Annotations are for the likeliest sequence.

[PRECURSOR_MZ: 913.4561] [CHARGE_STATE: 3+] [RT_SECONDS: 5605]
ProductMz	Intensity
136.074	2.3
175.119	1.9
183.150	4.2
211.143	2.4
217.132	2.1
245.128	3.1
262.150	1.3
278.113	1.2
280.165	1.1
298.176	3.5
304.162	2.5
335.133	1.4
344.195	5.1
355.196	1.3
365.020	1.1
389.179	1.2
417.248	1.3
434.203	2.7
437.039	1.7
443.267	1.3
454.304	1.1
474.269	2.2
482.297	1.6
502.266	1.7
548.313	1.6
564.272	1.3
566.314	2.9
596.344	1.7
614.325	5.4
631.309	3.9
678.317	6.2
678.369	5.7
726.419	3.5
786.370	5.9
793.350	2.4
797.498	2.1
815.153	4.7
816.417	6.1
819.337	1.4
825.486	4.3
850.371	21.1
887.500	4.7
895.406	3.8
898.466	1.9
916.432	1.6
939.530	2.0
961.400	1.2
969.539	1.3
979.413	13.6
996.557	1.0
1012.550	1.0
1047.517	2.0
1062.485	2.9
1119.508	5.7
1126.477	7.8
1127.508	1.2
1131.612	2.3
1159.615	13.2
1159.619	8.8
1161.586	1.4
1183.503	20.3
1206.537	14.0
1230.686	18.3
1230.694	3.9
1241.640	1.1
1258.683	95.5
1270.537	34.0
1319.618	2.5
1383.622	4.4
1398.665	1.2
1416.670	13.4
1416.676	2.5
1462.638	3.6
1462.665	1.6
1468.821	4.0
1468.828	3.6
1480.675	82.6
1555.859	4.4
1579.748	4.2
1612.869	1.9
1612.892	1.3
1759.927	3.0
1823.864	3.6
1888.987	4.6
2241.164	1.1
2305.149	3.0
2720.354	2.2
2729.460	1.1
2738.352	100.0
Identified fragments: 175.12 = y1 +R | 304.16 = y2 +E | 417.25 = y3 +I | 678.32 = y5 +NM(ox) | 793.35 = y6 +D | 850.37 = y7 +G | 979.41 = y8 +E | 1126.48 = y9 +F | 1183.50 = y10 +G | 1270.54 = y11 +S | 1383.62 = y12 +I | 1480.68 = y13 +P | 1579.75 = y14 +V | 1823.86 = y16 +PF | 2305.15 = y20 | 434.20 = b4 | 816.42 = b7 +PDK(me3) | 1012.55 = b9 +VP | 1159.62 = b10 +F | 1258.68 = b11 +V | 678.37 = b12++ +P | 1468.82 = b13 +I | 1555.86 = b14 +S | 1612.87 = b15 +G | 1759.93 = b16 +F | 1888.99 = b17 +E | 614.33 = y5-CH4SO | 786.37 = y7-CH4SO | 961.40 = y8-H2O | 1062.49 = y9-CH4SO | 1119.51 = y10-CH4SO | 1206.54 = y11-CH4SO | 1319.62 = y12-CH4SO | 1416.68 = y13-CH4SO | 1462.67 = y13-H2O | 2241.16 = y20-CH4SO | 898.47 = b8-NH3 | 1230.69 = a11 | 2738.35 = precursor | 183.15 = int(PI-CO) | 211.14 = int(PI) | 217.13 = int(PF-CO) | 245.13 = int(PF) | 278.11 = int(YN) | 280.17 = int(PIS-H2O) | 298.18 = int(PIS) | 335.13 = int(GYN) | 344.20 = int(VPF) | 355.20 = int(PISG) | 443.27 = int(VPFV) | 482.30 = int(PDK(me3)V) | 502.27 = int(PISGF) | 631.31 = int(PISGFE) | 726.42 = int(PDK(me3)VPF) | 136.07 = imm(Y)
Call: VGYNPDK(me3)VPFVPISGFEGDNM(ox)IER, strong, 85%; alternatively something unlisted, very weak, 15%
Modified residues: trimethylation on K7 and oxidation on M21 | Theoretical neutral mass: 2737.3422 Da | Precursor error: +1.6 ppm | Bonds covered: 17 of 23

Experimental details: Recorded for this sample: organism: Hordeum vulgare; strain: Golden Promise; material: embryo; extract: phosphopeptide enrichment (HAMMOC, titania). The sample was digested using trypsin. Analysis was carried out on TripleTOF 5600.